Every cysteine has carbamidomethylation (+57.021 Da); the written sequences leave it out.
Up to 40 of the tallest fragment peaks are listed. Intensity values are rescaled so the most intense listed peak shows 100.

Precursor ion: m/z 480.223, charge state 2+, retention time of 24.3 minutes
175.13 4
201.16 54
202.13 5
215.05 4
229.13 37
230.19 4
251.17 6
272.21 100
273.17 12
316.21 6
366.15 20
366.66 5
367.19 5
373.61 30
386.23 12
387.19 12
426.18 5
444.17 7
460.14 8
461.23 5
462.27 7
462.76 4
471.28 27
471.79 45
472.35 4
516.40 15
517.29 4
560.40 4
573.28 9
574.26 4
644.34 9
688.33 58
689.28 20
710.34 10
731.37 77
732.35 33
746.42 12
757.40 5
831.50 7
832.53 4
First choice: DISQEDPR (0.99)
PTMs: none
Elemental formula: C38H62N12O17
Theoretical neutral mass: 958.4356 Da
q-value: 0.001
Protein match: Succinate--CoA ligase [ADP-forming] subunit beta, mitochondrial (AB1Y20_012621, A0AB34IL53)
Taxon: Prymnesium parvum
Order taken from the database: D1-I2
Fragment matches:
m/z 272.21: y2
m/z 731.37: y6
m/z 688.33: b6
m/z 201.16: a2
m/z 229.13: b2
m/z 732.35: y6 M+1
m/z 471.28: precursor-H2O²⁺
m/z 689.28: b6 M+1
m/z 366.15: y6²⁺
m/z 516.40: y4
m/z 387.19: y3
m/z 644.34: y5
m/z 573.28: b5
m/z 444.17: b4
m/z 316.21: b3
m/z 757.40: a7
m/z 426.18: b4-H2O
m/z 574.26: b5 M+1
m/z 517.29: y4 M+1
m/z 175.13: y1

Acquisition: The biological source of the sample is Prymnesium parvum. Sample details: strain: 12B1; material: lyophilized cell pellet; extract: tryptic peptides (urea/SDS lysate). Enzyme used for proteolysis: trypsin. Mass spectrometer Orbitrap Fusion, fragmentation CID. Fragments were measured at unit resolution, so match them within 0.5 m/z.